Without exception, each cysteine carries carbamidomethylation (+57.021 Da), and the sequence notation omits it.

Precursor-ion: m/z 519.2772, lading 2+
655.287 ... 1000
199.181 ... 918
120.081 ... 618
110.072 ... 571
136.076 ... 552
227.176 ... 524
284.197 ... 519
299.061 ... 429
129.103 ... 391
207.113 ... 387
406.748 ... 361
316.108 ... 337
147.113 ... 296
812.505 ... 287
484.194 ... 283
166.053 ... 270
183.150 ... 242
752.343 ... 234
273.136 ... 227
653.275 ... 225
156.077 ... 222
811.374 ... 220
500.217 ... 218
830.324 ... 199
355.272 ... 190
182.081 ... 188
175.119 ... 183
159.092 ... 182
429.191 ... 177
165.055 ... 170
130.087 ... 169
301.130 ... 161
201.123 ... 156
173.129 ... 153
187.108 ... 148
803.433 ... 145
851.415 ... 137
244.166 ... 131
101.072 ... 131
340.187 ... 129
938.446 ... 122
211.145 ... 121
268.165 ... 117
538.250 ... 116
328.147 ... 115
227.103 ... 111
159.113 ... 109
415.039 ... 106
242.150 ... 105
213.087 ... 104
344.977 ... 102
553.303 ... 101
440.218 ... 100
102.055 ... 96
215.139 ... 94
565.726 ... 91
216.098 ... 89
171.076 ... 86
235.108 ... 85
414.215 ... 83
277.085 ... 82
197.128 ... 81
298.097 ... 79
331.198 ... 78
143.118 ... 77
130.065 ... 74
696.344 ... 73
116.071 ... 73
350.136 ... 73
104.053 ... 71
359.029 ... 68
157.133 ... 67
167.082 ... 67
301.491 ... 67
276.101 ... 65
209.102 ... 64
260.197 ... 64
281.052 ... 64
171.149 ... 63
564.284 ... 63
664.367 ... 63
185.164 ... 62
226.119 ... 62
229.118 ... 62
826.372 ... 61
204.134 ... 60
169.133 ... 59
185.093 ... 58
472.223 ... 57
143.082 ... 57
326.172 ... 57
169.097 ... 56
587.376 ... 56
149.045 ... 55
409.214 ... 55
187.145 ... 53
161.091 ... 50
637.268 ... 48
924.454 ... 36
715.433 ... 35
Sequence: LLGVPELCH
Match probability: 0.99
Mods: only the fixed ones; Elemental formula: C46H76N12O13S; Monoisotopic mass: 1036.5376 Da; Error: +2.2 ppm; Matched intensity: 31%; Bond coverage: 7 of 8; Species: Gallus gallus; Stretches of unproven order: P5-E6
Fragment annotation: 655.29 is y5; 199.18 is a2; 110.07 is imm(H); 227.18 is b2; 284.20 is b3; 316.11 is y2; 156.08 is y1; 811.37 is y7; 500.22 is internal PELC; 429.19 is y3; 340.19 is internal PEL; 328.15 is y5++; 102.06 is imm(E); 298.10 is y2-H2O; 326.17 is internal VPE; 924.45 is y8

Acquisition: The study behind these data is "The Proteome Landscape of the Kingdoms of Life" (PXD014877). The sample: organism: Gallus gallus; fraction: high-pH fraction 7. enzyme=trypsin. For these measurements the instrument was Q Exactive and fragmentation was done by HCD.